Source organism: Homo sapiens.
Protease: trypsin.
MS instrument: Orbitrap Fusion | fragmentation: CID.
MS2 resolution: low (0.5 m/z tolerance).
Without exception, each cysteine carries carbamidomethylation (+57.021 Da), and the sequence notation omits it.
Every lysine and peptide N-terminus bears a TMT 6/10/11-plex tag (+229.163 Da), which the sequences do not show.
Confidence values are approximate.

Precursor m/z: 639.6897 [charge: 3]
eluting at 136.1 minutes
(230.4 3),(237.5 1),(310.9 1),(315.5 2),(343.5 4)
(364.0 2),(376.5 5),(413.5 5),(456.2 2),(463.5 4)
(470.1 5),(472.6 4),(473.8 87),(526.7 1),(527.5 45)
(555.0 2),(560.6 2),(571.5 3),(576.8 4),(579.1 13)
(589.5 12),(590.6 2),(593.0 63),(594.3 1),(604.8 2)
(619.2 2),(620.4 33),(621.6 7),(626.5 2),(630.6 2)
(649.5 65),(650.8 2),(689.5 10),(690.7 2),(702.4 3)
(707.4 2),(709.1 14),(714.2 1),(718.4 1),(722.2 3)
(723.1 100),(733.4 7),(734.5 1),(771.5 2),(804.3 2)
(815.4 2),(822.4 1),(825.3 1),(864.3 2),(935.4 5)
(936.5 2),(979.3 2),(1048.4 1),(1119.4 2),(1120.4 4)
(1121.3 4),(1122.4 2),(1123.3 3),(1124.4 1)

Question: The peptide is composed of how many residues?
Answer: Residues: 12.

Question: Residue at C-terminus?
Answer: Lysine, i.e. K.

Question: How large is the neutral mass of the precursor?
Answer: (m/z − 1.00728) × 3 = 1916.047 Da.

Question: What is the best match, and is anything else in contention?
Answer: ETHEVLDMLFPK 99%

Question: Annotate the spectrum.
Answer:
| m/z | ion |
|---|---|
| 723.1 | b10²⁺ |
| 473.8 | y2 |
| 649.5 | b9²⁺ |
| 593.0 | b8²⁺ |
| 527.5 | b7²⁺ |
| 620.4 | y3 |
| 621.6 | y3 M+1 |
| 413.5 | b5²⁺ |
| 470.1 | b6²⁺ |
| 376.5 | y1 |

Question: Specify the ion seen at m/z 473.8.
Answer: m/z 473.8 represents y2, namely the last 2 residues (PK), charge 1+.

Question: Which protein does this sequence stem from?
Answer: RUS family member 1 (RUSF1, Q96GQ5), residues 422 to 433.

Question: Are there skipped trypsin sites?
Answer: None.

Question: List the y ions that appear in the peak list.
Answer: y1, y2 and y3.